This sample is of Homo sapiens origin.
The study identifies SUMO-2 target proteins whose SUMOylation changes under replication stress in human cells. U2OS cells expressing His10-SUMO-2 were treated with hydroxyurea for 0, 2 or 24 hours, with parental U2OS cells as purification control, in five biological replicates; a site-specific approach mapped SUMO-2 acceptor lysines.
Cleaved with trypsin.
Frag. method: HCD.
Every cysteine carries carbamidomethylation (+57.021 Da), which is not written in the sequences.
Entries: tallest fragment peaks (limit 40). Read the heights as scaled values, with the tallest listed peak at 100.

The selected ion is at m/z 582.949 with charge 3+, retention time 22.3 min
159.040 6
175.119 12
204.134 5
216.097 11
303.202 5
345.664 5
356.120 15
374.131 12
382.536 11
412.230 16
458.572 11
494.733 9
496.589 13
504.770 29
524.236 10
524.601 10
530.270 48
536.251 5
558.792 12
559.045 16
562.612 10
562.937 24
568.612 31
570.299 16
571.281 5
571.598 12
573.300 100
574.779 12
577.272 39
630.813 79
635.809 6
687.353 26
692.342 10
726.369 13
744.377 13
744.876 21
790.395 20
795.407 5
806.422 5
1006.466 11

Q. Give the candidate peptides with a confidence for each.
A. {"(carb)-DTNIDHGQPRPPSNR": "confident"}

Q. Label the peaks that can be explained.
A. 159.04 = b1 | 175.12 = y1 | 216.10 = internal-TN | 356.12 = b3-H2O | 374.13 = b3 | 412.23 = y7^2 | 458.57 = y12^3 | 496.59 = y13^3 | 504.77 = y9^2 | 530.27 = y14^3 | 570.30 = y5 | 573.30 = y10^2 | 577.27 = prec-NH3^3 | 630.81 = y11^2 | 687.35 = y12^2 | 744.38 = y13^2 | 744.88 = y13^2 iso1 | 806.42 = y7-NH3